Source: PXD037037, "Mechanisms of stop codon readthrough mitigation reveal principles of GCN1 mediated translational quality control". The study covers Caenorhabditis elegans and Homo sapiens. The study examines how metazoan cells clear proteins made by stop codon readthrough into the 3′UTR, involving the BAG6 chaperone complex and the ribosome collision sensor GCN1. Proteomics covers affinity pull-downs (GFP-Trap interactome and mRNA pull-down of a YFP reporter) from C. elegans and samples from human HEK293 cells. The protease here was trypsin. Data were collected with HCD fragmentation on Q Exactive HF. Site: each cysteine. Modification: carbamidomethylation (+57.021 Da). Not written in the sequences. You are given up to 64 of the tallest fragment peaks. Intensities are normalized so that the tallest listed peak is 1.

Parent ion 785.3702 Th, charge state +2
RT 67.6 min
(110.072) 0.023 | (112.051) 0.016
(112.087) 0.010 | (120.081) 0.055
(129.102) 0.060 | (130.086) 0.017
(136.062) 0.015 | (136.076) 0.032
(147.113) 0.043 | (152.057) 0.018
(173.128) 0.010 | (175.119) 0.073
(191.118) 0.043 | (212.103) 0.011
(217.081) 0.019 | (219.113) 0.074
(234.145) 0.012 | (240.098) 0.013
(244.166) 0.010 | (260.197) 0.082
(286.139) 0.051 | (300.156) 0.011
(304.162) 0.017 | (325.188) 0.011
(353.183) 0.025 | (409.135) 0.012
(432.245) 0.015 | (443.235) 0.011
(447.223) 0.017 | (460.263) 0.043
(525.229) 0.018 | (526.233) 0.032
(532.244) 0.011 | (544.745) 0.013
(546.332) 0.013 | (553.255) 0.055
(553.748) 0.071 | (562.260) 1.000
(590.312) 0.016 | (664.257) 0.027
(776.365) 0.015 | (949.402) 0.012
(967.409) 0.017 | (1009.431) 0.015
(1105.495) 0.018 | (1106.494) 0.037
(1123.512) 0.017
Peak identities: 175.12 y1 +R; 304.16 y2 +E; 460.26 y3 +R; 1123.51 y10; 562.26 y10²⁺; 219.11 b2 +FA; 447.22 b4 +LD; 443.24 y3-NH3; 1009.43 y9-NH3; 1105.50 y10-H2O; 1106.49 y10-NH3; 553.26 y10-H2O²⁺; 553.75 y10-NH3²⁺; 191.12 a2; 776.37 prec-H2O²⁺; 212.10 PGG internal; 300.16 ALD internal; 112.09 imm(R-NH3); 120.08 imm(F); 136.08 imm(Y)
Ranked matches:
1. FALDPGGSSYDRER | 90%
Modifications: none
Bond coverage: 5 of 13
Species: Caenorhabditis elegans
Stretches of unproven order: F1-A2, L3-D4, P5-D11